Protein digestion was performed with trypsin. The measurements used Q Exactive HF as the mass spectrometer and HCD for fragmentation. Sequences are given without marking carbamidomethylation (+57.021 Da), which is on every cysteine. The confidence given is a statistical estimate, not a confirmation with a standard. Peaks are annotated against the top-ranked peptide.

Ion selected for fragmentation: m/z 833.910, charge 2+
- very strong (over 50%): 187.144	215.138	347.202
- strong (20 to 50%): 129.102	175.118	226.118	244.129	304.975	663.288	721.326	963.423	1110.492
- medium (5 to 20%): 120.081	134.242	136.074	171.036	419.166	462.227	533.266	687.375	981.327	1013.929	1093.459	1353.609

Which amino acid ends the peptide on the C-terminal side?
Arginine, written R.

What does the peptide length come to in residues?
The peptide is 15 residues long.

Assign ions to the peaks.
* 175.118 = y1+
* 347.202 = y3+
* 462.227 = y4+
* 533.266 = y5+
* 721.326 = y7+
* 963.423 = y9+
* 1110.492 = y10+
* 1353.609 = y12+
* 215.138 = b2+
* 1093.459 = y10-NH3+
* 687.375 = b6-NH3+
* 187.144 = a2+
* 244.129 = int. DK
* 120.081 = F immonium

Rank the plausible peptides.
TLVDKFNQGMAN(deam)TAR
Certainty: 99%
Alternatives: none close

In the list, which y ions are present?
y1, y3, y4, y5, y7, y9, y10 and y12.

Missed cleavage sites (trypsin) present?
1 missed: after K5.

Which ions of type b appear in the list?
b2.

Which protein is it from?
Protein disulfide isomerase Creld2 (Creld2, Q9CYA0), residues 34 to 48.